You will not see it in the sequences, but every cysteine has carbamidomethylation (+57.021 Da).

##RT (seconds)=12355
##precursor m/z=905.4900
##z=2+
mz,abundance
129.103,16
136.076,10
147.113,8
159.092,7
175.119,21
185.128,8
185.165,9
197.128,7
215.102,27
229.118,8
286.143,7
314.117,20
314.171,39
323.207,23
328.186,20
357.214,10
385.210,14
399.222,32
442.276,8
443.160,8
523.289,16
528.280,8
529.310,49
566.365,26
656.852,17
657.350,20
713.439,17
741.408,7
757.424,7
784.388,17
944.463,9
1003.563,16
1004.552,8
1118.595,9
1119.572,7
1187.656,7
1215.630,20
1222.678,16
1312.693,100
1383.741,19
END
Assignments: 175.119 y1, 185.128 internal-IA, 215.102 b2, 229.118 internal-LD, 314.171 b3, 328.186 internal-DVI, 399.222 internal-DVIA, 442.276 y4, 529.310 y5, 656.852 y12++, 657.350 y12++ 13C, 757.424 y7, 1003.563 y9, 1118.595 y10, 1215.630 y11, 1312.693 y12, 1383.741 y13
Possible identities:
1) VDVIAPPDFVLDSPIGR [99%]
Modifications: none; Formula: C83H132N20O25; Monoisotopic mass: 1808.9672 Da; Precursor error: -1.0 ppm; Explained intensity: 60%; Protein match: Peroxisomal acyl-coenzyme A oxidase 3 (ACOX3, O15254); Protein positions: 641-657; Observed mass: 1808.965 Da; Residues whose order the peaks leave open: V1-D2, F9-V10, L11-D12, P14-G16

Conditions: The sample material stems from Homo sapiens. The sample: material: colon mucosa biopsy (sigmoid); clinical group: ulcerative colitis (non-inflamed tissue); method: nanoLC C18, Q Exactive Plus, positive DDA, label-free. Fragmentation | HCD.